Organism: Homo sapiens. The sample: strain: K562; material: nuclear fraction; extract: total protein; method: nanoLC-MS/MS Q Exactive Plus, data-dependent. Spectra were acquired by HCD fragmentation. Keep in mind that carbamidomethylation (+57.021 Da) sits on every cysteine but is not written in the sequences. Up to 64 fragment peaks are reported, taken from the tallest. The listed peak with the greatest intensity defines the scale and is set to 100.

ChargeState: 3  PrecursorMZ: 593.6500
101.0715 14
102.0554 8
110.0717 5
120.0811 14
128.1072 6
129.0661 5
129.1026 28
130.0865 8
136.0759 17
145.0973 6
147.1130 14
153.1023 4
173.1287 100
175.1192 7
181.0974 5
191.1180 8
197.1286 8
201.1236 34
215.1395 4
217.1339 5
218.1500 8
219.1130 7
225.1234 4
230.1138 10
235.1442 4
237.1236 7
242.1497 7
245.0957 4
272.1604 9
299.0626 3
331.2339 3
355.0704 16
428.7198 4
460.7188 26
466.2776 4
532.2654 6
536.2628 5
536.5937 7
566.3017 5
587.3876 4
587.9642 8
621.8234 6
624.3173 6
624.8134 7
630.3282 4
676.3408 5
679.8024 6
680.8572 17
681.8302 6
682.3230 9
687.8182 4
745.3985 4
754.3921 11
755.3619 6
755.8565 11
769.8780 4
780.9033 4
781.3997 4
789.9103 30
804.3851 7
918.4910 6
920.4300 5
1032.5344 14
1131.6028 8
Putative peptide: TVAFTQVNSEDKGALAK
Est. probability: 99%
Modified residues: none; Chemical formula: C77H127N21O27; Mass error: +4.0 ppm; Explained intensity: 62%; Protein's organism: Homo sapiens; Residues whose order the peaks leave open: T1-V2, S9-D11, K12-A14
Assignments: 101.0715 [Imm-Q], 102.0554 [Imm-E], 120.0811 [Imm-F], 129.0661 [int. GA], 129.1026 [y1-18], 130.0865 [y1-17], 147.1130 [y1], 173.1287 [a2], 191.1180 [int. AF-28], 201.1236 [b2], 218.1500 [y2], 219.1130 [int. AF], 230.1138 [int. TQ], 242.1497 [int. GAL], 272.1604 [b3], 331.2339 [y3], 566.3017 [y11(2+)], 587.3876 [y6], 621.8234 [y12-17(2+)], 630.3282 [y12(2+)], 680.8572 [y13(2+)], 754.3921 [y14(2+)], 780.9033 [y15-18(2+)], 781.3997 [b15(2+)], 789.9103 [y15(2+)], 918.4910 [y9], 1032.5344 [y10], 1131.6028 [y11]